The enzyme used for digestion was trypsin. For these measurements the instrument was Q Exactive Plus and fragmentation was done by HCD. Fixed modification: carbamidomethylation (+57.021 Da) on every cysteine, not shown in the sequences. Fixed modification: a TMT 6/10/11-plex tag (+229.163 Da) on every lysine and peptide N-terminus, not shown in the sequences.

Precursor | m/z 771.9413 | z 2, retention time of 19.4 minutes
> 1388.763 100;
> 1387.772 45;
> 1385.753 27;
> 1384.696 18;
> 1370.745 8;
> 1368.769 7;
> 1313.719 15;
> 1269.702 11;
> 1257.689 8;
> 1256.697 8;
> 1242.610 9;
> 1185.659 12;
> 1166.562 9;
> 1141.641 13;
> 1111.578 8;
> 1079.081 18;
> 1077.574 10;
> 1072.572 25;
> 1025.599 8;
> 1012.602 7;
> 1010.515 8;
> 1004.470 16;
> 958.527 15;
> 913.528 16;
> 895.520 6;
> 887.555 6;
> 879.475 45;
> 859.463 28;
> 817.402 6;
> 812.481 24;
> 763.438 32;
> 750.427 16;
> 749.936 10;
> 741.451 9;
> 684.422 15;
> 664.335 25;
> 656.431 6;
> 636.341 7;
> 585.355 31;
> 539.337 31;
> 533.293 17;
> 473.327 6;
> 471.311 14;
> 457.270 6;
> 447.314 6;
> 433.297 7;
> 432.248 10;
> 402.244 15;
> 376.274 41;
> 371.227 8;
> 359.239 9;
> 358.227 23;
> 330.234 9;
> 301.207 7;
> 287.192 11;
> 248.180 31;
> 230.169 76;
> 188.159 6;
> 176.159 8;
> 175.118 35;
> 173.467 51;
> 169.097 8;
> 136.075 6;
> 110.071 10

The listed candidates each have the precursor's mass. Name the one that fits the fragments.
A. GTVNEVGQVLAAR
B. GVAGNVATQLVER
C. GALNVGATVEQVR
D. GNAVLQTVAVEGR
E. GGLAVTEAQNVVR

C, which is GALNVGATVEQVR.

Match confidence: firm, 99%
Peaks accounted for: y_1 175.12 | y_3 402.24 | y_8 859.46 | y_9 958.53 | y_10 1072.57 | y_11 1185.66 | y_12 1256.70 | b_1 287.19 | b_2 358.23 | b_3 471.31 | b_4 585.36 | b_5 684.42 | b_6 741.45 | b_7 812.48 | b_8 913.53 | b_9 1012.60 | b_10 1141.64 | b_11 1269.70 | b_12 1368.77 | b_8-H2O 895.52 | a_2 330.23 | a_5 656.43 | parent-NH3^2+ 763.44 | whole tag 230.17